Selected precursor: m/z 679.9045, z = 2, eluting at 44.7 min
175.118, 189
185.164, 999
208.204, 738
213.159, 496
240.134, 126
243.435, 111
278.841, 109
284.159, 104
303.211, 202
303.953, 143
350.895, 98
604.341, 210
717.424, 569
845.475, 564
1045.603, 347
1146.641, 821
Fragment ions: 185.164 is a2; 1146.641 is y10; 717.424 is y6; 845.475 is y7; 213.159 is b2; 1045.603 is y9; 604.341 is y5; 303.211 is y2; 175.118 is y1
Rank 1: VITSLQLTAEKR, 0.99
Modifications: none | Molecular formula: C59H107N17O19 | Explained intensity: 75% | Bonds covered: 7 of 11 | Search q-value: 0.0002 | Precursor neutral mass: 1357.794 Da | Order not fixed by the main ion series: V1-I2, S4-L5, T8-E10

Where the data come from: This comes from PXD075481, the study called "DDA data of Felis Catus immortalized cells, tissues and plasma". Species sampled: Felis catus. enzyme=trypsin. These are HCD spectra acquired on Q Exactive HF.